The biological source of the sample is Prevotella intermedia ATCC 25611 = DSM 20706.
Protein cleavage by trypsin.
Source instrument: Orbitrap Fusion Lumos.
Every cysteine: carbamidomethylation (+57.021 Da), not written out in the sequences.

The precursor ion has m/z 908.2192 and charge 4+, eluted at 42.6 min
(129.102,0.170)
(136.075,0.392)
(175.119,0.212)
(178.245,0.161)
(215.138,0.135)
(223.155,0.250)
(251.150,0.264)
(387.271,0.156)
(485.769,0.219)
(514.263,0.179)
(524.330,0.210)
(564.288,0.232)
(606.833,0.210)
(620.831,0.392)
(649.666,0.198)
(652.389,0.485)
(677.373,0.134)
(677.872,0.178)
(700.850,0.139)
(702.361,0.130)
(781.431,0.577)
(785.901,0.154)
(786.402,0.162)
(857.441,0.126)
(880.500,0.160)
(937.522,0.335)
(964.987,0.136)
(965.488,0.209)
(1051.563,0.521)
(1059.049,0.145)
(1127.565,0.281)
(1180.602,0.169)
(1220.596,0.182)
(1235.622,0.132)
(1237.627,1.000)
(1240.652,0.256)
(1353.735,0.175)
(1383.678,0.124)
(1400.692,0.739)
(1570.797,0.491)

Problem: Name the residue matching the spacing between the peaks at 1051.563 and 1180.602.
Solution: Gap 129.039: glutamate (E), residue mass 129.043.

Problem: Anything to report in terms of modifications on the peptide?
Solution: No.

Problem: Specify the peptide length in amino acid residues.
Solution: The peptide has 32 residues.

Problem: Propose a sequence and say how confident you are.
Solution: RVEEKENIEILYNTNTLGLYGENGVEGAHLVR [99%]

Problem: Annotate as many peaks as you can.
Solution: {"136.075": "immonium Y", "175.119": "y1", "215.138": "int TL", "223.155": "int HL-CO", "251.150": "int HL", "387.271": "y3", "514.263": "b4", "524.330": "y4", "564.288": "b9++", "620.831": "b10++", "649.666": "b16+++", "652.389": "y6", "677.373": "b11++", "677.872": "b11++ 13C", "700.850": "y13++", "781.431": "y7", "785.901": "y15++", "786.402": "y15++ 13C", "857.441": "b14-H2O++", "880.500": "y8", "937.522": "y9", "964.987": "b16-H2O++", "965.488": "b16-NH3++", "1051.563": "y10", "1059.049": "b18++", "1127.565": "b9", "1180.602": "y11", "1220.596": "y12-NH3", "1237.627": "y12", "1240.652": "b10", "1353.735": "b11", "1383.678": "y13-NH3", "1400.692": "y13", "1570.797": "y15"}

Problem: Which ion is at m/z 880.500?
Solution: m/z 880.500 is y8: the last 8 residues (VEGAHLVR), charge 1+.

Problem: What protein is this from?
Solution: Thioredoxin reductase (trxB, A0A0T7AQ09), residues 188 to 219.

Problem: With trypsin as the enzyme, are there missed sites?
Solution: Cleavage did not occur after R1 and K5; the total is 2.